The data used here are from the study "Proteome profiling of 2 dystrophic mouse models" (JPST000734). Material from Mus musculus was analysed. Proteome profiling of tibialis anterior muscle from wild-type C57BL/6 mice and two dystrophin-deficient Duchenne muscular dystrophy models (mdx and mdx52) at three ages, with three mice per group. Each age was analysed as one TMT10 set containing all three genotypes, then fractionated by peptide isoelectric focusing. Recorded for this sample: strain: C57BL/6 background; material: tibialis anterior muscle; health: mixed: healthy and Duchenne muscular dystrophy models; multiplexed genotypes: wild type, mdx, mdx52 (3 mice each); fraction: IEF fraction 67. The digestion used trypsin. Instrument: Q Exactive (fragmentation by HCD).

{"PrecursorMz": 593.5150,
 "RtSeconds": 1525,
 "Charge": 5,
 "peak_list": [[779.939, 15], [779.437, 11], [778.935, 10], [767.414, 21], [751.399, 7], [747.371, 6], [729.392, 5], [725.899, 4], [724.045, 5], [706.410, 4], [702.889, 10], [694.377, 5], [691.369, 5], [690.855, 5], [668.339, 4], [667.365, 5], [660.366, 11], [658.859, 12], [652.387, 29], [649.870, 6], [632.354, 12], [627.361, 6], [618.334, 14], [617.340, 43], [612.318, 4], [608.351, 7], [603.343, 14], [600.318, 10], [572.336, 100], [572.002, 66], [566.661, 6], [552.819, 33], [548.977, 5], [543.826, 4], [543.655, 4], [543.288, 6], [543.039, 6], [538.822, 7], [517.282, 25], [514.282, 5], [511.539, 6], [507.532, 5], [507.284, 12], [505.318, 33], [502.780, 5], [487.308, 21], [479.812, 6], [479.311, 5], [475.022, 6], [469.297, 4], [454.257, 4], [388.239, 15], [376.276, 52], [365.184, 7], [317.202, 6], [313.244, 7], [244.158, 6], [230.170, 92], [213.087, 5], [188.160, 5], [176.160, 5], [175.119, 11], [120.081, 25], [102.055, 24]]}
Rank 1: [TMT6plex]-SAETEK[TMT6plex]EM[Oxidation]ANMK[TMT6plex]EEFEK[TMT6plex]
How sure: 0.65
Not ruled out: [TMT6plex]-SAETEK[TMT6plex]EMANM[Oxidation]K[TMT6plex]EEFEK[TMT6plex] (0.30)
The peaks do not settle the modification site.
From protein: Myosin-1 (Myh1, Q5SX40); Residues: 849-865; Measured neutral mass: 2962.539 Da
Explained peaks under the best match:
y1	376.276
y2	505.318
y3	652.387
b1	317.202
b2	388.239
b3	517.282
b4	618.334
b5	747.371
b6++	552.819
b7++	617.340
b8++	690.855
y2-H2O	487.308
y2-H2O++	244.158
y7-NH3++	691.369
b4-H2O	600.318
Imm-E	102.055
Imm-F	120.081
intact tag	230.170